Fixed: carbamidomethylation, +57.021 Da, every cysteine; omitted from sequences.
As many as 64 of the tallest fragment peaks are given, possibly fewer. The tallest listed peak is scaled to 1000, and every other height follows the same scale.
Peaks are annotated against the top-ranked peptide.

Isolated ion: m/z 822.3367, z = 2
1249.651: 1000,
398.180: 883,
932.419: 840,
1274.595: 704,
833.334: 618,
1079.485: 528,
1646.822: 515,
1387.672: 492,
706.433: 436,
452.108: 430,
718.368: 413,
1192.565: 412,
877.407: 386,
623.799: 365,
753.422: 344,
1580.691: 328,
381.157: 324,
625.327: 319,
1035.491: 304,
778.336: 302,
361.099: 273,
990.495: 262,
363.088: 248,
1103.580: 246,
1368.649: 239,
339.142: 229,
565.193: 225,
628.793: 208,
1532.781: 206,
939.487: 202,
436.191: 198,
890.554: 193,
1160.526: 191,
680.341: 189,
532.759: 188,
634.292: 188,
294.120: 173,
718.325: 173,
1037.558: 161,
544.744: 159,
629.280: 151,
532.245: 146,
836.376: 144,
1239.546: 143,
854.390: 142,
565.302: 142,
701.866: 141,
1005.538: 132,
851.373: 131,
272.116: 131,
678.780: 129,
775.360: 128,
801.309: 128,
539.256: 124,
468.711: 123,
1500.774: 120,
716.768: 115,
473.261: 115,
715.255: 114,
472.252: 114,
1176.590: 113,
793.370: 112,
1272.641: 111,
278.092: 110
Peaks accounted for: 472.252 is y4, 718.325 is y6, 833.334 is y7, 932.419 is y8, 1079.485 is y9, 1192.565 is y10, 452.108 is b3, 565.193 is b4
Match: CCMLFVDDMAEPR
Confidence: 99%
Modifications: only the fixed ones
Formula: C67H106N18O22S4
Mass error: -1.4 ppm
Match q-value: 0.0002
From protein: Cell cycle and apoptosis regulator protein 2 (Ccar2, Q8VDP4)
Location: 324-336
Taxon: Mus musculus

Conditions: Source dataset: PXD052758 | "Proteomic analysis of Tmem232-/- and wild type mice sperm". organism=Mus musculus. The sample: material: sperm from caudal epididymis; time: 8 weeks old; multiplexed genotypes: Tmem232 knockout and wild type. Proteins were cut into peptides with trypsin. Instrument of acquisition: timsTOF Pro. Processing: isotope clusters collapsed and converted to charge 1; other peaks left as measured.